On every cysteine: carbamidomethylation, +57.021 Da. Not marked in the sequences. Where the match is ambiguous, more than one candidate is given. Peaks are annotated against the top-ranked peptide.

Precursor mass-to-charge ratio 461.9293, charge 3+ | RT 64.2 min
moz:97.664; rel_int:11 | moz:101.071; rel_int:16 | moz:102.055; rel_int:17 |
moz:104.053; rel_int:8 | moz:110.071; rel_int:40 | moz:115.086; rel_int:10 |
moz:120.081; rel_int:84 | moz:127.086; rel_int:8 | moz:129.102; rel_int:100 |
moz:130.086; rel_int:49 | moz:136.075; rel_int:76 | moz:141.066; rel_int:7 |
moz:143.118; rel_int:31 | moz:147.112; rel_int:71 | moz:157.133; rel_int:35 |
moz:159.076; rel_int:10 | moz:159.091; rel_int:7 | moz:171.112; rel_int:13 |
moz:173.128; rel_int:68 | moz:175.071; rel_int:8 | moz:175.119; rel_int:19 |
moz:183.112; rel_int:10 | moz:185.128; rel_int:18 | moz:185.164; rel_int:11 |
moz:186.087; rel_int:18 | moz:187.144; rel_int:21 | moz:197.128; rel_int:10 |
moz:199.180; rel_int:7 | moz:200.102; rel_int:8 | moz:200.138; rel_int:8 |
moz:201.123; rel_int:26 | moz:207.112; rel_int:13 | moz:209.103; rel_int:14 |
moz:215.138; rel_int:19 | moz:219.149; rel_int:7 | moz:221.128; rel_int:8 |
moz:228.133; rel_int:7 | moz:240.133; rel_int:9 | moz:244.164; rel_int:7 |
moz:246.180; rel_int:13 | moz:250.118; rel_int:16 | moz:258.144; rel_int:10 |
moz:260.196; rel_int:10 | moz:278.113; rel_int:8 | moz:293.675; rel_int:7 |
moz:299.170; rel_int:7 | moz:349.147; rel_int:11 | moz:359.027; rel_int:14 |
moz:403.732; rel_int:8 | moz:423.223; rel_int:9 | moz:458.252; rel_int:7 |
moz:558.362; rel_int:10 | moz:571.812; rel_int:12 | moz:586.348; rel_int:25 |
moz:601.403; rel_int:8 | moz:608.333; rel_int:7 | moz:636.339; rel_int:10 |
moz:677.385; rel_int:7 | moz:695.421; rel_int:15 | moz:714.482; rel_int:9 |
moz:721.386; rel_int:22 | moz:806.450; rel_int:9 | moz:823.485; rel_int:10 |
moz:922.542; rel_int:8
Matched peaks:
- immonium Q, 101.071
- immonium H, 110.071
- y1-H2O, 129.102
- y1-NH3, 130.086
- immonium Y, 136.075
- y1, 147.112
- a2, 157.133
- b2, 185.128
- y4 2+, 244.164
- y2, 246.180
- b3, 299.170
- int(ANY), 349.147
- y7-NH3 2+, 403.732
- y5, 558.362
- y6, 695.421
- y7-NH3, 806.450
- y7, 823.485
- y8, 922.542
What it could be:
1. IANYVQHALQVK (99%)
Molecular formula: C63H102N18O17; Error: -0.7 ppm; Bond coverage: 9 of 11; Precursor neutral mass: 1382.766 Da; Order taken from the database: I1-A2, L9-Q10

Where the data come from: Proteins were cut into peptides with trypsin. These are HCD spectra acquired on Q Exactive Plus.